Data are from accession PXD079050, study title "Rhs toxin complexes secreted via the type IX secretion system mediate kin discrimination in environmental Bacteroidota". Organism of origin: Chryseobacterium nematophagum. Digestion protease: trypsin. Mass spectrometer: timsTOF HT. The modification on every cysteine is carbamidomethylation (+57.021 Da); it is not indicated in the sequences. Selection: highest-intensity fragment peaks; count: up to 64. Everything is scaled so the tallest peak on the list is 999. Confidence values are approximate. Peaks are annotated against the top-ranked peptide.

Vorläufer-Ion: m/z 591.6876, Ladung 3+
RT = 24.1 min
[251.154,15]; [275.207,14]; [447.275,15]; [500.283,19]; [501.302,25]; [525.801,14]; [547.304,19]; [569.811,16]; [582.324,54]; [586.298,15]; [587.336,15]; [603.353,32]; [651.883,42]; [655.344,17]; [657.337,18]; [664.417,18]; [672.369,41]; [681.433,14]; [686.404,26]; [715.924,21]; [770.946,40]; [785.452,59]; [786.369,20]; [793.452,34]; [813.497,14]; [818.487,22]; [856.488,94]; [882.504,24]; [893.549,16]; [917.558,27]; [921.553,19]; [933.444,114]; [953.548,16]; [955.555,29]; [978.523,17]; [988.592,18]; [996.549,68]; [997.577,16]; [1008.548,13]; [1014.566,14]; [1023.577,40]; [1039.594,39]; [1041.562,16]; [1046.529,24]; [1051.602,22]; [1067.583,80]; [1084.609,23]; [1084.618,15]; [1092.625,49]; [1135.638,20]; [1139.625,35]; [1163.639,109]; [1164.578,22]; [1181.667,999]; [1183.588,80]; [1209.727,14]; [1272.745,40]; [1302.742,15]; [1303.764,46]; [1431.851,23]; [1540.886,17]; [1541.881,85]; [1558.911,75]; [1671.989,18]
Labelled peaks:
y4 2+	251.154
y2	275.207
y4	501.302
y11 2+	603.353
y12 2+	651.883
y6-NH3	655.344
y6	672.369
b6	681.433
y13 2+	715.924
y14-H2O 2+	770.946
y7	785.452
b7	818.487
y8	856.488
b8	917.558
y9	955.555
b9	988.592
y10	1092.625
b12	1272.745
y12	1302.742
y14-H2O	1540.886
y14-NH3	1541.881
y14	1558.911
y15	1671.989
Proposed peptide: TIQKPIHVALGNPEKK - 99%
PTMs: none
Chemical formula: C80H137N23O22
Calculated mass: 1772.0309 Da
Error: +5.7 ppm
Matched intensity: 27%
Backbone bonds with an ion: 12 of 15